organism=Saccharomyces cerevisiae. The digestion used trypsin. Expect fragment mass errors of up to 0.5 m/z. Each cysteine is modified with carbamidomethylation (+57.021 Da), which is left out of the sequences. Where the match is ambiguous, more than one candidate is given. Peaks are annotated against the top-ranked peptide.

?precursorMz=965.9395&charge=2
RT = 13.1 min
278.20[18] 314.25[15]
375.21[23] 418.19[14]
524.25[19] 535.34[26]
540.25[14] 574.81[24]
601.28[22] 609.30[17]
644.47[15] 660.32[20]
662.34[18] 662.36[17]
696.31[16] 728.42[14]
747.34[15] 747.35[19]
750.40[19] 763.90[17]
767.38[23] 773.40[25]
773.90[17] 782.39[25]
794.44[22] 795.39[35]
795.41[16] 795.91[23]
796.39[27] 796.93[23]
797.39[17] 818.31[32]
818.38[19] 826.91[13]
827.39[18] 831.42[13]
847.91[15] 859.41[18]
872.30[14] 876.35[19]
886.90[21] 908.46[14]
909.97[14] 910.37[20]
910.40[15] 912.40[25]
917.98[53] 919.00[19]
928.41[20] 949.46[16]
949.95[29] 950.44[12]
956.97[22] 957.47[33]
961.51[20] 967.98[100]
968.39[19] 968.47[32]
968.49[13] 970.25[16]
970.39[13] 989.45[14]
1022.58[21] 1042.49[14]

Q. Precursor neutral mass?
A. Using (m/z − 1.00728) × 2, the mass is 1929.864 Da.

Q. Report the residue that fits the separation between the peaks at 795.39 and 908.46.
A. Subtraction gives 113.07, which matches the residue mass of leucine or isoleucine (L/I) (113.08).

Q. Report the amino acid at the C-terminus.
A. Lysine [K].

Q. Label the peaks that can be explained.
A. 278.20 y2; 375.21 y3-H2O; 540.25 b6-NH3; 609.30 y5; 644.47 y11^2+ or b7; 696.31 y6; 773.40 y14^2+; 795.39 y7; 859.41 y16^2+; 908.46 y8; 910.37 b9; 956.97 p-H2O^2+

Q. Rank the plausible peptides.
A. NVGDNGSHELIVSSEDMK (near certain, 99%)

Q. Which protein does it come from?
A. Nucleotide exchange factor SIL1 (SIL1, Q08199), residues 101 to 118.

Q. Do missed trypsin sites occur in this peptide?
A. None present.

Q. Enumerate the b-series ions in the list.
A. b9.